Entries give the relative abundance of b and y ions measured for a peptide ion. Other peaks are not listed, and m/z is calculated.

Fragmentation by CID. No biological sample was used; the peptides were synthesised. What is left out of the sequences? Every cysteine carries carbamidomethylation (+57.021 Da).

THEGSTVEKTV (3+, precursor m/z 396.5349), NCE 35
-----
#1 118.086 = 1 [y1]
#2 174.118 = 1 [y3++]
#3 213.093 = 1 [b4++]
#4 219.134 = 1 [y2]
#5 238.639 = 4 [y4++]
#6 239.114 = 4 [b2]
#7 288.174 = 21 [y5++]
#8 307.132 = 5 [b6++]
#9 338.697 = 18 [y6++]
#10 356.667 = 40 [b7++]
#11 368.156 = 2 [b3]
#12 382.213 = 4 [y7++]
#13 410.724 = 1 [y8++]
#14 421.188 = 8 [b8++]
#15 425.178 = 1 [b4]
#16 475.245 = 1 [y9++]
#17 476.271 = 100 [y4]
#18 485.235 = 1 [b9++]
#19 512.210 = 4 [b5]
#20 535.759 = 19 [b10++]
#21 543.775 = 1 [y10++]
#22 575.340 = 13 [y5]
#23 613.258 = 20 [b6]
#24 676.388 = 1 [y6]
#25 712.326 = 3 [b7]
#26 841.369 = 1 [b8]
-----

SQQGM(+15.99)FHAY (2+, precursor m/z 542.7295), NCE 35
-----
#1 182.081 = 4 [y1]
#2 216.098 = 46 [b2]
#3 253.118 = 5 [y2]
#4 269.126 = 1 [y4++]
#5 344.156 = 13 [b3]
#6 371.155 = 1 [y6++]
#7 390.177 = 10 [y3]
#8 401.178 = 2 [b4]
#9 416.674 = 4 [b7++]
#10 435.184 = 17 [y7++]
#11 452.193 = 19 [b8++]
#12 499.213 = 5 [y8++]
#13 537.246 = 1 [y4]
#14 548.213 = 1 [b5]
#15 684.281 = 7 [y5]
#16 695.282 = 3 [b6]
#17 741.302 = 78 [y6]
#18 832.341 = 7 [b7]
#19 869.361 = 100 [y7]
#20 903.378 = 4 [b8]
#21 997.420 = 1 [y8]
-----

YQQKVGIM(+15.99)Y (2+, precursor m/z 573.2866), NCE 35
-----
#1 182.081 = 4 [y1]
#2 292.129 = 56 [b2]
#3 329.117 = 23 [y2]
#4 352.690 = 1 [b6++]
#5 409.232 = 1 [b7++]
#6 420.188 = 13 [b3]
#7 427.726 = 1 [y7++]
#8 442.201 = 11 [y3]
#9 482.750 = 59 [b8++]
#10 491.755 = 10 [y8++]
#11 499.222 = 12 [y4]
#12 548.283 = 10 [b4]
#13 598.291 = 15 [y5]
#14 647.351 = 23 [b5]
#15 704.373 = 5 [b6]
#16 726.385 = 31 [y6]
#17 817.457 = 25 [b7]
#18 854.444 = 100 [y7]
#19 964.492 = 4 [b8]
#20 982.503 = 1 [y8]
-----

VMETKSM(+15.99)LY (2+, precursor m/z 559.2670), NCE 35
-----
#1 182.081 = 7 [y1]
#2 231.116 = 27 [b2]
#3 295.154 = 5 [b5++]
#4 295.165 = 5 [y2]
#5 329.167 = 1 [y5++]
#6 360.159 = 8 [b3]
#7 412.188 = 1 [b7++]
#8 442.201 = 1 [y3]
#9 444.213 = 3 [y7++]
#10 461.206 = 11 [b4]
#11 468.730 = 32 [b8++]
#12 509.733 = 16 [y8++]
#13 529.233 = 7 [y4]
#14 589.301 = 3 [b5]
#15 657.328 = 9 [y5]
#16 676.333 = 1 [b6]
#17 758.375 = 26 [y6]
#18 823.369 = 10 [b7]
#19 887.418 = 100 [y7]
#20 936.453 = 23 [b8]
#21 1018.458 = 5 [y8]
-----

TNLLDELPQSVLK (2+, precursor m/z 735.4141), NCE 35
-----
#1 216.098 = 5 [b2]
#2 260.197 = 4 [y2]
#3 329.182 = 16 [b3]
#4 336.208 = 1 [y6++]
#5 359.265 = 1 [y3]
#6 442.266 = 9 [b4]
#7 446.297 = 5 [y4]
#8 457.271 = 1 [y8++]
#9 514.785 = 1 [y9++]
#10 557.293 = 7 [b5]
#11 571.327 = 1 [y10++]
#12 574.356 = 2 [y5]
#13 627.869 = 7 [y11++]
#14 671.409 = 100 [y6]
#15 684.890 = 2 [y12++]
#16 686.336 = 10 [b6]
#17 784.493 = 28 [y7]
#18 799.420 = 31 [b7]
#19 896.472 = 1 [b8]
#20 913.535 = 23 [y8]
#21 1024.531 = 3 [b9]
#22 1028.562 = 66 [y9]
#23 1111.563 = 2 [b10]
#24 1141.646 = 31 [y10]
#25 1210.631 = 8 [b11]
#26 1254.730 = 11 [y11]
#27 1323.715 = 7 [b12]
#28 1368.773 = 1 [y12]
-----

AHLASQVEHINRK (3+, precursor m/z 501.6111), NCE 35
-----
#1 147.113 = 1 [y1]
#2 152.111 = 1 [y2++]
#3 197.116 = 1 [b4++]
#4 209.103 = 17 [b2]
#5 209.132 = 17 [y3++]
#6 265.674 = 1 [y4++]
#7 303.214 = 1 [y2]
#8 322.187 = 9 [b3]
#9 334.204 = 4 [y5++]
#10 354.195 = 1 [b7++]
#11 393.224 = 1 [b4]
#12 398.725 = 1 [y6++]
#13 417.257 = 2 [y3]
#14 480.257 = 1 [b5]
#15 487.246 = 2 [b9++]
#16 512.288 = 1 [y8++]
#17 530.341 = 3 [y4]
#18 543.788 = 1 [b10++]
#19 555.804 = 4 [y9++]
#20 591.323 = 19 [y10++]
#21 600.810 = 1 [b11++]
#22 608.315 = 1 [b6]
#23 647.865 = 100 [y11++]
#24 667.400 = 3 [y5]
#25 678.860 = 1 [b12++]
#26 707.383 = 1 [b7]
#27 716.394 = 1 [y12++]
#28 796.442 = 2 [y6]
#29 836.426 = 2 [b8]
#30 895.511 = 1 [y7]
#31 973.485 = 1 [b9]
#32 1023.569 = 1 [y8]
#33 1086.569 = 1 [b10]
#34 1110.601 = 1 [y9]
#35 1181.639 = 1 [y10]
#36 1200.612 = 1 [b11]
-----

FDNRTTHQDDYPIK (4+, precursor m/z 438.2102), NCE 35
-----
#1 147.113 = 16 [y1]
#2 179.128 = 13 [y3++]
#3 260.197 = 11 [y2]
#4 260.660 = 11 [y4++]
#5 263.103 = 15 [b2]
#6 267.127 = 2 [b4++]
#7 291.472 = 3 [b7+++]
#8 317.651 = 4 [b5++]
#9 318.174 = 3 [y5++]
#10 334.158 = 3 [b8+++]
#11 339.166 = 4 [y8+++]
#12 357.250 = 48 [y3]
#13 368.175 = 1 [b6++]
#14 372.500 = 28 [b9+++]
#15 372.849 = 14 [y9+++]
#16 375.687 = 3 [y6++]
#17 377.146 = 66 [b3]
#18 406.531 = 9 [y10+++]
#19 410.843 = 21 [b10+++]
#20 436.704 = 1 [b7++]
#21 465.197 = 4 [b11+++]
#22 496.579 = 91 [y12+++]
#23 500.733 = 4 [b8++]
#24 508.246 = 5 [y8++]
#25 520.313 = 12 [y4]
#26 533.247 = 3 [b4]
#27 534.922 = 73 [y13+++]
#28 535.243 = 73 [b13+++]
#29 558.247 = 14 [b9++]
#30 558.770 = 6 [y9++]
#31 609.293 = 6 [y10++]
#32 615.760 = 100 [b10++]
#33 634.294 = 4 [b5]
#34 635.340 = 7 [y5]
#35 687.344 = 2 [y11++]
#36 697.292 = 59 [b11++]
#37 735.342 = 2 [b6]
#38 744.365 = 5 [y12++]
#39 745.818 = 4 [b12++]
#40 750.367 = 5 [y6]
#41 872.401 = 1 [b7]
#42 878.425 = 2 [y7]
-----

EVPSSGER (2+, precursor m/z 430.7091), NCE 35
-----
#1 175.119 = 6 [y1]
#2 229.118 = 7 [b2]
#3 268.127 = 1 [y5++]
#4 304.162 = 2 [y2]
#5 316.654 = 100 [y6++]
#6 326.171 = 4 [b3]
#7 361.183 = 3 [y3]
#8 413.203 = 38 [b4]
#9 535.247 = 21 [y5]
#10 557.257 = 1 [b6]
#11 632.300 = 21 [y6]
#12 686.299 = 2 [b7]
#13 731.368 = 1 [y7]
-----

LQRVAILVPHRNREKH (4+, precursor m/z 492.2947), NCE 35
-----
#1 156.077 = 5 [y1]
#2 190.443 = 1 [y4+++]
#3 199.629 = 1 [b3++]
#4 207.111 = 1 [y3++]
#5 228.458 = 1 [y5+++]
#6 242.150 = 1 [b2]
#7 249.163 = 1 [b4++]
#8 284.172 = 2 [y2]
#9 284.682 = 2 [b5++]
#10 285.161 = 1 [y4++]
#11 326.178 = 1 [y7+++]
#12 341.224 = 4 [b6++]
#13 342.183 = 1 [y5++]
#14 358.529 = 8 [y8+++]
#15 376.573 = 1 [b10+++]
#16 391.551 = 2 [y9+++]
#17 397.766 = 8 [b7++]
#18 398.251 = 8 [b3]
#19 413.214 = 1 [y3]
#20 420.233 = 1 [y6++]
#21 428.607 = 1 [b11+++]
#22 429.246 = 4 [y10+++]
#23 447.300 = 2 [b8++]
#24 466.941 = 3 [y11+++]
#25 495.827 = 1 [b9++]
#26 497.319 = 1 [b4]
#27 518.655 = 2 [b13+++]
#28 523.643 = 1 [y13+++]
#29 537.289 = 62 [y8++]
#30 561.669 = 5 [b14+++]
#31 568.357 = 9 [b5]
#32 569.315 = 3 [y4]
#33 575.676 = 6 [y14+++]
#34 586.823 = 23 [y9++]
#35 604.367 = 100 [b15+++]
#36 618.362 = 20 [y15+++]
#37 642.407 = 1 [b11++]
#38 643.365 = 31 [y10++]
#39 681.441 = 10 [b6]
#40 683.358 = 1 [y5]
#41 699.907 = 5 [y11++]
#42 735.426 = 3 [y12++]
#43 777.479 = 1 [b13++]
#44 784.960 = 1 [y13++]
#45 794.525 = 9 [b7]
#46 839.459 = 1 [y6]
#47 842.000 = 1 [b14++]
#48 893.593 = 2 [b8]
#49 990.646 = 1 [b9]
-----

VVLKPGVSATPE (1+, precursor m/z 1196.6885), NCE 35
-----
#1 346.161 = 1 [y3]
#2 417.198 = 1 [y4]
#3 440.323 = 2 [b4]
#4 504.230 = 1 [y5]
#5 537.376 = 3 [b5]
#6 594.397 = 3 [b6]
#7 603.298 = 1 [y6]
#8 660.320 = 1 [y7]
#9 693.466 = 19 [b7]
#10 757.373 = 91 [y8]
#11 780.498 = 9 [b8]
#12 851.535 = 20 [b9]
#13 885.468 = 24 [y9]
#14 952.583 = 100 [b10]
#15 998.552 = 13 [y10]
#16 1049.635 = 5 [b11]
#17 1097.620 = 1 [y11]
-----

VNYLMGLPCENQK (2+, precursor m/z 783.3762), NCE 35
-----
#1 275.171 = 1 [y2]
#2 377.182 = 6 [b3]
#3 389.214 = 3 [y3]
#4 473.227 = 1 [y8++]
#5 490.266 = 6 [b4]
#6 518.257 = 2 [y4]
#7 538.747 = 1 [y9++]
#8 595.289 = 1 [y10++]
#9 621.307 = 15 [b5]
#10 676.820 = 10 [y11++]
#11 678.288 = 8 [y5]
#12 678.328 = 8 [b6]
#13 733.842 = 2 [y12++]
#14 775.340 = 100 [y6]
#15 791.412 = 8 [b7]
#16 888.424 = 9 [y7]
#17 888.465 = 9 [b8]
#18 945.446 = 45 [y8]
#19 1048.495 = 1 [b9]
#20 1076.486 = 24 [y9]
#21 1177.538 = 2 [b10]
#22 1189.570 = 8 [y10]
#23 1291.581 = 1 [b11]
#24 1352.634 = 2 [y11]
#25 1419.640 = 2 [b12]
-----

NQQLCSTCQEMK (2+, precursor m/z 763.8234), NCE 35
-----
#1 243.109 = 9 [b2]
#2 278.153 = 6 [y2]
#3 371.167 = 18 [b3]
#4 407.196 = 5 [y3]
#5 442.186 = 1 [y7++]
#6 484.251 = 27 [b4]
#7 522.201 = 2 [y8++]
#8 535.254 = 11 [y4]
#9 578.743 = 4 [y9++]
#10 642.773 = 12 [y10++]
#11 644.282 = 17 [b5]
#12 695.285 = 23 [y5]
#13 706.802 = 11 [y11++]
#14 731.314 = 14 [b6]
#15 796.333 = 18 [y6]
#16 832.362 = 4 [b7]
#17 883.365 = 61 [y7]
#18 992.392 = 2 [b8]
#19 1043.396 = 100 [y8]
#20 1120.451 = 5 [b9]
#21 1156.479 = 56 [y9]
#22 1249.494 = 9 [b10]
#23 1284.538 = 40 [y10]
#24 1380.534 = 10 [b11]
-----

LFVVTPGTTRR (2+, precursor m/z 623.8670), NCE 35
-----
#1 175.119 = 3 [y1]
#2 261.160 = 83 [b2]
#3 295.672 = 2 [y5++]
#4 331.220 = 3 [y2]
#5 344.198 = 37 [y6++]
#6 360.228 = 52 [b3]
#7 394.722 = 29 [y7++]
#8 432.268 = 7 [y3]
#9 444.257 = 34 [y8++]
#10 459.297 = 10 [b4]
#11 493.791 = 58 [y9++]
#12 533.315 = 6 [y4]
#13 560.344 = 13 [b5]
#14 567.325 = 26 [y10++]
#15 590.337 = 12 [y5]
#16 657.397 = 3 [b6]
#17 687.390 = 100 [y6]
#18 714.419 = 4 [b7]
#19 788.437 = 41 [y7]
#20 815.466 = 2 [b8]
#21 887.506 = 26 [y8]
#22 916.514 = 1 [b9]
#23 986.574 = 14 [y9]
#24 1072.615 = 35 [b10]
#25 1133.643 = 1 [y10]
-----

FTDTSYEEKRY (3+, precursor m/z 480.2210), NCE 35
-----
#1 182.081 = 5 [y1]
#2 233.642 = 5 [y3++]
#3 249.123 = 100 [b2]
#4 298.164 = 22 [y4++]
#5 338.182 = 7 [y2]
#6 362.685 = 2 [y5++]
#7 364.150 = 8 [b3]
#8 444.217 = 8 [y6++]
#9 465.198 = 8 [b4]
#10 466.277 = 20 [y3]
#11 551.240 = 1 [b9++]
#12 552.230 = 2 [b5]
#13 629.291 = 11 [b10++]
#14 715.293 = 1 [b6]
#15 724.362 = 6 [y5]
#16 844.336 = 2 [b7]
#17 887.426 = 3 [y6]
#18 973.379 = 1 [b8]
#19 974.458 = 2 [y7]
#20 1075.505 = 1 [y8]
#21 1190.532 = 1 [y9]
-----